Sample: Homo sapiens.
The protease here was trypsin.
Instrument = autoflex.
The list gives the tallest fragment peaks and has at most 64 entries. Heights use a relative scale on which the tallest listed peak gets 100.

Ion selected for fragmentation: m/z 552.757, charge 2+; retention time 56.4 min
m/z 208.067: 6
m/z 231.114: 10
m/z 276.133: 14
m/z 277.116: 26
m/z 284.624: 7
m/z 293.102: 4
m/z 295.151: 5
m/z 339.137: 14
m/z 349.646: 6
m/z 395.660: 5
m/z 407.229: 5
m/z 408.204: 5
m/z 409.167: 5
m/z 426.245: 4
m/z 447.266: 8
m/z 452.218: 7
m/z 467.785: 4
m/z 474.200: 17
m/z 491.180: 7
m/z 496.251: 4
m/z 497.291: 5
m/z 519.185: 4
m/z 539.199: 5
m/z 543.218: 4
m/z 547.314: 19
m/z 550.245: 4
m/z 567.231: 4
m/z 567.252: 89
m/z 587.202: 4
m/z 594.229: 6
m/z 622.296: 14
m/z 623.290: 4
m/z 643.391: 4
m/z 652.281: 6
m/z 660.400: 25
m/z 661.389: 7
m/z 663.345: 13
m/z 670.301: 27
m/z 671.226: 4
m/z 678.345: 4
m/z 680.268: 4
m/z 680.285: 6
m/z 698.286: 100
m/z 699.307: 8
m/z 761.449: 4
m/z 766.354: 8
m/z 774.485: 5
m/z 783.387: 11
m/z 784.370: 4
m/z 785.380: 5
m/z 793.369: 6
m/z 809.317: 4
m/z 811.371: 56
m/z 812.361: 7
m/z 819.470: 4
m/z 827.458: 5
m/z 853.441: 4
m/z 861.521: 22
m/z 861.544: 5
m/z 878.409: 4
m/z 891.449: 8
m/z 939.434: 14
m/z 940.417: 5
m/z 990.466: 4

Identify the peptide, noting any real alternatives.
{"SHNLDMIQF": 0.99}

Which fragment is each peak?
b_6 = 698.286 | b_5 = 567.252 | b_7 = 811.371 | y_2-17 = 277.116 | internal NLDM = 474.200 | b_8 = 939.434 | b_3 = 339.137 | y_2-18 = 276.133 | b_4 = 452.218 | b_6^2 = 349.646 | b_6-18 = 680.285 | b_7-18 = 793.369 | y_3 = 407.229

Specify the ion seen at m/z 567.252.
For m/z 567.252, the assignment is b_5: the first 5 residues (SHNLD), charge 1+.

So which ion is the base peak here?
m/z 698.286 corresponds to b_6, i.e. the first 6 residues (SHNLDM), charge 1+.

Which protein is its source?
Cathepsin E (CTSE, P14091), residues 48 to 56.

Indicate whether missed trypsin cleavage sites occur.
No, none.